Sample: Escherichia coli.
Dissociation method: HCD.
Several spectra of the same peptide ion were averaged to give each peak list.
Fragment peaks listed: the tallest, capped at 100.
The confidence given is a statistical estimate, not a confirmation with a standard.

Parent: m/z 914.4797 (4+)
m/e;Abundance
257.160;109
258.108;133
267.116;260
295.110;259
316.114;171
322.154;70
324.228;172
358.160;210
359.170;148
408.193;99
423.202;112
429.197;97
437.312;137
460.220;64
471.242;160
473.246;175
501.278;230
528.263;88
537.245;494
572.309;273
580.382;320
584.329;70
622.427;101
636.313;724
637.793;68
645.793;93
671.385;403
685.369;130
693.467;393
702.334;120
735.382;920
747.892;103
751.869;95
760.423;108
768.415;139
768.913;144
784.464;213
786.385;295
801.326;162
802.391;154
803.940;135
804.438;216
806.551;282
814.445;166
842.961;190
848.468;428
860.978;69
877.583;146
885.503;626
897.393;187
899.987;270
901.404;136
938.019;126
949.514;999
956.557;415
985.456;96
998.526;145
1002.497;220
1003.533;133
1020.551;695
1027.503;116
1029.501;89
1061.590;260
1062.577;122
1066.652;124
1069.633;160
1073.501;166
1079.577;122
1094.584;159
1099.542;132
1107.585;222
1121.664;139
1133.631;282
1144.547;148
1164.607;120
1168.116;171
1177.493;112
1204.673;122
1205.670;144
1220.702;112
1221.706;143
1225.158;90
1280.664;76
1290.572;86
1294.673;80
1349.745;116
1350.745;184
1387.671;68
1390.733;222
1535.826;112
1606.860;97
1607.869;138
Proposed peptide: LEDIITPMDVSIIGC(cam)VVN(deam)GPGEALVSTLGVTGGNKK
Probability: 90%
Calculated monoisotopic mass: 3653.8896 Da | Source protein: 4-hydroxy-3-methylbut-2-en-1-yl diphosphate synthase (flavodoxin) (ispG, P62620) | Organism: Escherichia coli
Peak labels: y10-H2O 956.557 | y12-NH3 2+ 572.309 | y11 1061.590 | b3 358.160 | y18 2+ 842.961 | y17 2+ 814.445 | b4 471.242 | y23-NH3 2+ 1099.542 | b6 685.369 | y22 2+ 1079.577 | y11 M+1 1062.577 | y24 2+ 1164.607 | y8 760.423 | b5 584.329